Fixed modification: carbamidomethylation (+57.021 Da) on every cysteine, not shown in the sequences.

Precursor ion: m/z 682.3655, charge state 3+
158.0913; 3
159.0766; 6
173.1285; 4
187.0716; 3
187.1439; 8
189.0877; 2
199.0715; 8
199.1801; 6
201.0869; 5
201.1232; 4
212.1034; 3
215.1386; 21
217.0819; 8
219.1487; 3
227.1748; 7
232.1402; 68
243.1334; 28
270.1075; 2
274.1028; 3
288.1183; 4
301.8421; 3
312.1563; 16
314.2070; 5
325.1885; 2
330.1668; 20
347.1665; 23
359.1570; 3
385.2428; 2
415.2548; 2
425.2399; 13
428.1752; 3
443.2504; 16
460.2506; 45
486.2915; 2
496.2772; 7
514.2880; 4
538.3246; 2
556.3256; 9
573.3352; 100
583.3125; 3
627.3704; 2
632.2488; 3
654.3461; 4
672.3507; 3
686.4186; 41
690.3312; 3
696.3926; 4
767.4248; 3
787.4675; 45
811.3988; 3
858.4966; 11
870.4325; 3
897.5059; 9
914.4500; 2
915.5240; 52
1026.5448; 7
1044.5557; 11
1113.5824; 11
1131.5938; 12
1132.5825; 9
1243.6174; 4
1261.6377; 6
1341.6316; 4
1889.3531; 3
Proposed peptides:
- IESLIASAESEGATILLDGR | 0.99
Elemental formula: C87H149N23O33
Error: +2.9 ppm
Share of listed intensity explained: 85%
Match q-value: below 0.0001
Protein: methylmalonate-semialdehyde dehydrogenase (CoA acylating) (SMACR_04851, A0A8S8ZY10)
Stretches of unproven order: I1-E2, I5-A6, S7-E9, S10-E11, G19-R20
Ions assigned:
158.0913	y(1)-NH3
159.0766	AS internal
173.1285	SL-CO internal
187.0716	EG internal
189.0877	ES-CO internal
199.0715	ES-H2O internal
199.1801	LI-CO internal
201.0869	AE internal
201.1232	SL internal
215.1386	a(2)
217.0819	ES internal
227.1748	LI internal
232.1402	y(2)
243.1334	b(2)
270.1075	SAE-H2O internal
274.1028	SEG internal
288.1183	SAE internal
312.1563	b(3)-H2O
314.2070	SLI internal
330.1668	b(3)
347.1665	y(3)
359.1570	ASAE internal
385.2428	SLIA internal
415.2548	a(4)
425.2399	b(4)-H2O
443.2504	b(4)
460.2506	y(4)
538.3246	b(5)-H2O
573.3352	y(5)
627.3704	b(6)
686.4186	y(6)
696.3926	b(7)-H2O
767.4248	b(8)-H2O
787.4675	y(7)
858.4966	y(8)
897.5059	y(9)-H2O
915.5240	y(9)
1113.5824	y(11)-H2O
1131.5938	y(11)
1243.6174	y(12)-NH3

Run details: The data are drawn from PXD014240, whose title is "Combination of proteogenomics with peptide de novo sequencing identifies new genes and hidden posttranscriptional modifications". In terms of species, the sample is from Sordaria macrospora. The peptides come from proteins digested with trypsin.